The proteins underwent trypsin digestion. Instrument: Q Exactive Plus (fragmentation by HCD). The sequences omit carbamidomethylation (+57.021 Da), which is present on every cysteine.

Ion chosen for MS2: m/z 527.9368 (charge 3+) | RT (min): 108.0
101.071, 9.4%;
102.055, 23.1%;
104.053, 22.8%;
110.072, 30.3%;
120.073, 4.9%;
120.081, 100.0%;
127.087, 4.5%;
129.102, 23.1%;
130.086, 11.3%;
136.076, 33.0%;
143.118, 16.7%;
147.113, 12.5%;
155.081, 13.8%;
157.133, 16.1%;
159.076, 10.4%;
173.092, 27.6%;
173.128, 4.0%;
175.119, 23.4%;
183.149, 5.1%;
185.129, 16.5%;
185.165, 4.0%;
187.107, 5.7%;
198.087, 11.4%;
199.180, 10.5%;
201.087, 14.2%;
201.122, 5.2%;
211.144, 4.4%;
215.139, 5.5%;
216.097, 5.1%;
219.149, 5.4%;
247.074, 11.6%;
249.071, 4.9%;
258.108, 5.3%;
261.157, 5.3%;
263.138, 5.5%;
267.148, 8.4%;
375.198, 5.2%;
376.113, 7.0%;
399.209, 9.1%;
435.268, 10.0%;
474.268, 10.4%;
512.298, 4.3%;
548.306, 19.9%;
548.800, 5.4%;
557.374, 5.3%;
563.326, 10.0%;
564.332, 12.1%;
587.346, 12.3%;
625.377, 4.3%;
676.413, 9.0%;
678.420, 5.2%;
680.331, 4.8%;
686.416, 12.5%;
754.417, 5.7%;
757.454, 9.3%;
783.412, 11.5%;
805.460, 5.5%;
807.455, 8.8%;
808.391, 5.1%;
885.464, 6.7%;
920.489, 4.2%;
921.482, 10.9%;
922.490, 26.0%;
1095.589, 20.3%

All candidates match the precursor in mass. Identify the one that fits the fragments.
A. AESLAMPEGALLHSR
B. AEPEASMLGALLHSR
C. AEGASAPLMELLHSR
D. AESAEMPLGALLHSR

(C)
How many b and y ions does each candidate match? 5 for A, 5 for B, 10 for C and 5 for D.

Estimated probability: 0.99
Fragment ions:
* 175.12 = y(1)
* 399.21 = y(3)
* 512.30 = y(4)
* 625.38 = y(5)
* 754.42 = y(6)
* 885.46 = y(7)
* 1095.59 = y(9)
* 548.31 = y(9)++
* 201.09 = b(2)
* 258.11 = b(3)
* 173.09 = a(2)
* 198.09 = GAS-H2O internal
* 216.10 = GAS internal
* 102.06 = immonium E
* 104.05 = immonium M
* 110.07 = immonium H